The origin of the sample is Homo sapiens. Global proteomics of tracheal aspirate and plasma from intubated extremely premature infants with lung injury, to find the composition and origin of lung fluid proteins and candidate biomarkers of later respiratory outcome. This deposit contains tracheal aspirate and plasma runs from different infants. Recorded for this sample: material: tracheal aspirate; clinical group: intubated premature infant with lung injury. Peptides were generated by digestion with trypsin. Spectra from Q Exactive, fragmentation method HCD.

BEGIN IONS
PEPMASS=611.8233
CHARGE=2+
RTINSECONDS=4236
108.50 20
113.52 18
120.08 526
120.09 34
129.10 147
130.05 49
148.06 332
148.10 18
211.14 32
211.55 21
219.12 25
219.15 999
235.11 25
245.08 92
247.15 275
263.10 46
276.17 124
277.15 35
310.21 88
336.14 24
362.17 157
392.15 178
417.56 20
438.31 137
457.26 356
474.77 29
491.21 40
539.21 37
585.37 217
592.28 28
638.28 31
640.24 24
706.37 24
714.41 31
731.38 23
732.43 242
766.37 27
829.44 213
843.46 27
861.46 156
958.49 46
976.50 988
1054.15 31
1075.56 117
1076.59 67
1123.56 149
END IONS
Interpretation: VFDEFKPLVE - confident, 99%
Mods: none
Formula: C59H87N11O17
Share of listed intensity explained: 85%
Bond coverage: 8 of 9
Neutral mass: 1221.632 Da
Peptide ends: one end was not made by the enzyme
Fragment ions:
148.06 → y_1
457.26 → y_4
585.37 → y_5
732.43 → y_6
861.46 → y_7
1123.56 → y_9
247.15 → b_2
362.17 → b_3
491.21 → b_4
638.28 → b_5
766.37 → b_6
976.50 → b_8
1075.56 → b_9
130.05 → y_1-H2O
714.41 → y_6-H2O
843.46 → y_7-H2O
958.49 → b_8-H2O
219.15 → a_2
211.14 → int(PL)
235.11 → int(FD-CO)
245.08 → int(DE)
263.10 → int(FD)
276.17 → int(FK)
310.21 → int(PLV)
438.31 → int(KPLV)
539.21 → int(FDEF)
120.08 → immonium F